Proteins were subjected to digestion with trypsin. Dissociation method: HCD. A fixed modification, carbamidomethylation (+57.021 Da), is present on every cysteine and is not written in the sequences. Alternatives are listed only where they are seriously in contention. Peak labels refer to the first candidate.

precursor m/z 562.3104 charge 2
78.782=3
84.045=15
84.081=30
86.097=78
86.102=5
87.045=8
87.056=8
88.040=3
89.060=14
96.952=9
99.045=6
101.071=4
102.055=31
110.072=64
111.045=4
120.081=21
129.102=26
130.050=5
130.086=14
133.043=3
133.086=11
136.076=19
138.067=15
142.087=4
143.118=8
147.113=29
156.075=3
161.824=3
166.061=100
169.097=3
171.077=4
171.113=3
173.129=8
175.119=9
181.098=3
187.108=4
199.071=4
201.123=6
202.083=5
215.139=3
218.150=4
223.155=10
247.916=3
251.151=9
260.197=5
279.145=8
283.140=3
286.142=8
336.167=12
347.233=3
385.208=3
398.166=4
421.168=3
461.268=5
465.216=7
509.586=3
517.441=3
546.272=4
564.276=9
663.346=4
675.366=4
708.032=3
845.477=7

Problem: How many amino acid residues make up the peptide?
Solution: The peptide is 10 residues long.

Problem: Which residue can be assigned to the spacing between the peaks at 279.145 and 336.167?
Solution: With a residue mass of 57.021, glycine (G) matches the gap of 57.022.

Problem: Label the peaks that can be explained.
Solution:
y1 +K: 147.113
y2 +I: 260.197
y3 +S: 347.233
y4 +N: 461.268
y6 +DV: 675.366
y8 +GI: 845.477
b1 +[Formyl]-H: 166.061
b2 +I: 279.145
b3 +G: 336.167
b5 +ID: 564.276
b6 +V: 663.346
y1-H2O: 129.102
y1-NH3: 130.086
b5-H2O: 546.272
a1: 138.067
a2: 251.151
int IG-CO: 143.118
int IG: 171.113
int SI-CO: 173.129
int SI: 201.123
int NS: 202.083
int GID: 286.142
int GIDV: 385.208
imm(K-NH3): 84.081
imm(L/I): 86.097
imm(N): 87.056
imm(D): 88.040
imm(H): 110.072

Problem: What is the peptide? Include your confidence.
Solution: [Formyl]-HIGIDVNSIK (fairly confident)

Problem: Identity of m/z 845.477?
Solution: The m/z 845.477 peak is y8, meaning the last 8 residues (GIDVNSIK), charge 1+.

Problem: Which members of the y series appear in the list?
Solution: y1, y2, y3, y4, y6 and y8.